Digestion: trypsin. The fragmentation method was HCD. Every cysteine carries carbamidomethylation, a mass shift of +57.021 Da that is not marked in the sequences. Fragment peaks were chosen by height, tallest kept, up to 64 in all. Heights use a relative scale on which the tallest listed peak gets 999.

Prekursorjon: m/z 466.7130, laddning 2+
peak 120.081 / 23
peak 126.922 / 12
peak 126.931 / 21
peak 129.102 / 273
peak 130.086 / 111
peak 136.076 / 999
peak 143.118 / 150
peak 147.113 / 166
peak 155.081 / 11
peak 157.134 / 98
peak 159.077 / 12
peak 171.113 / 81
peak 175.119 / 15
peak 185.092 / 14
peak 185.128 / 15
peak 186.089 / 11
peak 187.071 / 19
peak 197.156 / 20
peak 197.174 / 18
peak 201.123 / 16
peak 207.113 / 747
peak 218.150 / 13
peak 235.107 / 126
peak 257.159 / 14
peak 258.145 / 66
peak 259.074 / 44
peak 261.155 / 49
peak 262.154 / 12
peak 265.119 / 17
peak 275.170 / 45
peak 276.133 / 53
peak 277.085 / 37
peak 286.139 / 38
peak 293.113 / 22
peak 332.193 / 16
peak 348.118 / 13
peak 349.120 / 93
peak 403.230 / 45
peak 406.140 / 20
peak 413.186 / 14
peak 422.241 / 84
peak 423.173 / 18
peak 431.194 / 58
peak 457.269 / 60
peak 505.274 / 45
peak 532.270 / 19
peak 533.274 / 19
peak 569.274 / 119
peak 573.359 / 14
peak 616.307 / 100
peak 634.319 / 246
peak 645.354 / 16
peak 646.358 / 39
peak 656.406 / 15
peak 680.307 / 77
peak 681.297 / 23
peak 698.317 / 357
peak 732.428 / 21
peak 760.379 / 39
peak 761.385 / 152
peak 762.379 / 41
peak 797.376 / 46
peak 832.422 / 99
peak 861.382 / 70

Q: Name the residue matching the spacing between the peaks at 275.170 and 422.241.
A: Gap of 147.071 observed, consistent with residue mass 147.068 for phenylalanine (F).

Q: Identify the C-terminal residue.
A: Lysine, symbol K.

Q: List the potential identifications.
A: AYEM[Oxidation]FQK
ID confidence: very strong, 99%

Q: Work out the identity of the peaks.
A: 147.113 (y1), 275.170 (y2), 422.241 (y3), 569.274 (y4), 698.317 (y5), 861.382 (y6), 431.194 (y6 2+), 235.107 (b2), 129.102 (y1-H2O), 130.086 (y1-NH3), 257.159 (y2-H2O), 258.145 (y2-NH3), 505.274 (y4-CH4SO), 634.319 (y5-CH4SO), 680.307 (y5-H2O), 681.297 (y5-NH3), 207.113 (a2), 259.074 (int. EM[Oxidation]-H2O), 265.119 (int. YE-CO), 276.133 (int. FQ), 277.085 (int. EM[Oxidation]), 293.113 (int. YE), 120.081 (imm. F), 136.076 (imm. Y)

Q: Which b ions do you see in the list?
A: b2.

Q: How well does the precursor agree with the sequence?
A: theoretical_mz=466.7128; error=+0.5 ppm.

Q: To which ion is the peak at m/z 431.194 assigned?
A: m/z 431.194 is labelled y6 2+, which refers to the last 6 residues (YEMFQK), charge 2+.